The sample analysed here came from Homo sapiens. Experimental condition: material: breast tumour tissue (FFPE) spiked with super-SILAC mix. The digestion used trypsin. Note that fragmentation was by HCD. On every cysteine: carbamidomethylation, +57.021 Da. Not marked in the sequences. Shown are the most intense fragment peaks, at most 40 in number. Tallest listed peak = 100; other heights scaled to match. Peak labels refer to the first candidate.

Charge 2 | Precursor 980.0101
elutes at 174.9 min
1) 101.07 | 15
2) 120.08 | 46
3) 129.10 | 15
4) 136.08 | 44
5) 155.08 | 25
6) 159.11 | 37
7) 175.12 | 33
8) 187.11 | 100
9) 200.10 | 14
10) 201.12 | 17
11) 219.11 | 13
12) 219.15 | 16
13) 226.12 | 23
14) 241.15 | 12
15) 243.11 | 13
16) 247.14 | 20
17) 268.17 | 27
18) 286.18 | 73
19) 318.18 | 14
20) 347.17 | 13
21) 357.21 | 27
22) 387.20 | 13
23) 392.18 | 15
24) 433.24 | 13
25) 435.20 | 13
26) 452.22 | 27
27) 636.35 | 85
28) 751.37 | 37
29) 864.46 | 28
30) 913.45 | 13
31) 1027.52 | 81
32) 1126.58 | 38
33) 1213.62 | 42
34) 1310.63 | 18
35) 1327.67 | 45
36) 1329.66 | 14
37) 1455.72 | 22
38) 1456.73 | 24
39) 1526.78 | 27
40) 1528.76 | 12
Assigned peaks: 101.07 (Q immonium), 120.08 (F immonium), 136.08 (Y immonium), 159.11 (a2+), 175.12 (y1+), 187.11 (b2+), 200.10 (AQ internal), 219.11 (FA internal), 219.15 (VF-CO internal), 243.11 (QN internal), 247.14 (VF internal), 268.17 (b3-H2O+), 286.18 (b3+), 318.18 (VFA internal), 347.17 (FAQ internal), 392.18 (YLD internal), 433.24 (b4+), 435.20 (y3-NH3+), 452.22 (y3+), 636.35 (y5+), 751.37 (y6+), 864.46 (y7+), 1027.52 (y8+), 1126.58 (y9+), 1213.62 (y10+), 1310.63 (y11-NH3+), 1327.67 (y11+), 1455.72 (y12+), 1456.73 (y12+ isotope), 1526.78 (y13+)
Best candidate: SVVFAQNSVYLDALNYR, probability 0.99
Modified residues: none | Precursor error: +8.1 ppm | Share of listed intensity explained: 85% | Bond coverage: 13 of 16